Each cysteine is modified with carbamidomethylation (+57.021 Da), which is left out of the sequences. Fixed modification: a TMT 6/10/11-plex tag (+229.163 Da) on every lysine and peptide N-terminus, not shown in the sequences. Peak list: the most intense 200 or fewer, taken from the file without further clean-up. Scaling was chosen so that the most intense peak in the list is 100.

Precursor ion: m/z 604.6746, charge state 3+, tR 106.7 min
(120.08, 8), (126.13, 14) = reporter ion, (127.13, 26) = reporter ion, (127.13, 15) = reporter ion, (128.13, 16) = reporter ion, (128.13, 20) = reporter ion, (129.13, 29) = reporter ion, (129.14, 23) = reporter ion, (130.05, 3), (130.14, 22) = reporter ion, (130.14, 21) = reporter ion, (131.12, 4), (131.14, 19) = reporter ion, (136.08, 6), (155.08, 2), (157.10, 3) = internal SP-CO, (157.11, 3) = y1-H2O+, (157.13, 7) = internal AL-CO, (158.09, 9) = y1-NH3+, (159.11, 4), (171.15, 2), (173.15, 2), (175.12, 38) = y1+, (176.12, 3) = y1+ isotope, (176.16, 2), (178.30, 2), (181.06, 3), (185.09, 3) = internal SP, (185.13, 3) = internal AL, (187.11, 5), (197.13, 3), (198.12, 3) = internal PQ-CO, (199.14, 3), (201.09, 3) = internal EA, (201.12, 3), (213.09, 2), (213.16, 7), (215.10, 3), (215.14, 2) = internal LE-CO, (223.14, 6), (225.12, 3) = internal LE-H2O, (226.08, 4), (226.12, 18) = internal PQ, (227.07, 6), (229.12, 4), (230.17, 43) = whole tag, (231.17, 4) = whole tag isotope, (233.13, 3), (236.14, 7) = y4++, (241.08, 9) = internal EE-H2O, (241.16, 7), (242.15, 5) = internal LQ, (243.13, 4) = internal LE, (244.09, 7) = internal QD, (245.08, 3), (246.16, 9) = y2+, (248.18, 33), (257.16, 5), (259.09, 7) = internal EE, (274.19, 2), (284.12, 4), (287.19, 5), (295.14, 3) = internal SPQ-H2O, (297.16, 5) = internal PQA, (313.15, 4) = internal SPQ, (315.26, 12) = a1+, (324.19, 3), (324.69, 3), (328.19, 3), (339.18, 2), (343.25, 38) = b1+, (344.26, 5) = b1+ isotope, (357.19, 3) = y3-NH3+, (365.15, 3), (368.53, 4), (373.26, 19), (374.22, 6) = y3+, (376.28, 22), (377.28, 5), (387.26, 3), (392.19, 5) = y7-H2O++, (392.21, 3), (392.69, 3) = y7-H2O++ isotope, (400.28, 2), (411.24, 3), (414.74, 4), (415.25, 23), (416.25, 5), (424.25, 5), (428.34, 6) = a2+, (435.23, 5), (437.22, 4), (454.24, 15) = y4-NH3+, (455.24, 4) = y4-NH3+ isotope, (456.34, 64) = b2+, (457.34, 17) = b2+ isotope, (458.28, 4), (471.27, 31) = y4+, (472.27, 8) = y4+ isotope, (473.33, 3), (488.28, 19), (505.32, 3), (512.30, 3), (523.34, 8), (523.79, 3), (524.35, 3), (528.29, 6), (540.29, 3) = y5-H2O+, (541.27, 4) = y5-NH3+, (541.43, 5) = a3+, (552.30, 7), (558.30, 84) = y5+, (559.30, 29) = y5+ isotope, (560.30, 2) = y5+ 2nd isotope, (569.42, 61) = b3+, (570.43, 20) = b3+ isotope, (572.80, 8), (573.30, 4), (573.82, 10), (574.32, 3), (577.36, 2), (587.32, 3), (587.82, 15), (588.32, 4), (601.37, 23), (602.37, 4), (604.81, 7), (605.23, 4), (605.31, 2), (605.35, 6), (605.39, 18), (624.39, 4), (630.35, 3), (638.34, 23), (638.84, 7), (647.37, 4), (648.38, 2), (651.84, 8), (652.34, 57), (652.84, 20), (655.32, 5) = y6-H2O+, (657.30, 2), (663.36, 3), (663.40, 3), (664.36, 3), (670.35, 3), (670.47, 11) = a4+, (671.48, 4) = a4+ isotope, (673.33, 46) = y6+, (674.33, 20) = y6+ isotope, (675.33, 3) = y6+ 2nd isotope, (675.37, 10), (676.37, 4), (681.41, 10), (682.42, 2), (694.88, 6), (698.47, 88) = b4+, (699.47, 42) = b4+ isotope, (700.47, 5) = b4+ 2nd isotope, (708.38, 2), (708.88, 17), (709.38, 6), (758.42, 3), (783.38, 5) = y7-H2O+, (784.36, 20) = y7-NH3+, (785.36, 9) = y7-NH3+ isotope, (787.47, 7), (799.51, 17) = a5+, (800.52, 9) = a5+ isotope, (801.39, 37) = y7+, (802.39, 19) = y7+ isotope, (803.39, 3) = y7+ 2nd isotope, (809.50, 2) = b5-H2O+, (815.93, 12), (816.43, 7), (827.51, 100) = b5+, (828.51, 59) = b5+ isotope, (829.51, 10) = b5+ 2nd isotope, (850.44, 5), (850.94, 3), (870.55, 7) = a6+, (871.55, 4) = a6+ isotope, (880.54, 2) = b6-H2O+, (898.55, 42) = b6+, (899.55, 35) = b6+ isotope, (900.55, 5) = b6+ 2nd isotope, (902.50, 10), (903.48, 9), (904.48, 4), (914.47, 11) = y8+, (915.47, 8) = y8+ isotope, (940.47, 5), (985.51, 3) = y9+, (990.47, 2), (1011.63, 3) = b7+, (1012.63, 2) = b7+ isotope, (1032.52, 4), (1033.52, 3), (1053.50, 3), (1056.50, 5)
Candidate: LLLEEALQDSPQAR - firm
Bonds covered: 13 of 13
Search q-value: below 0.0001
Protein match: DCC-interacting protein 13-beta (Appl2, Q8K3G9)
Residues: 7-20

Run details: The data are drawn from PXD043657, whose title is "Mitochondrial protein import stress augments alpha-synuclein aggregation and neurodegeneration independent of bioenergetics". Derived from Mus musculus. Conditions of this sample: material: spinal cord, Triton X-100 insoluble fraction; extract: 0.5% Triton X-100 insoluble fraction. The peptides result from digestion with trypsin. The instrument was Orbitrap Fusion Lumos.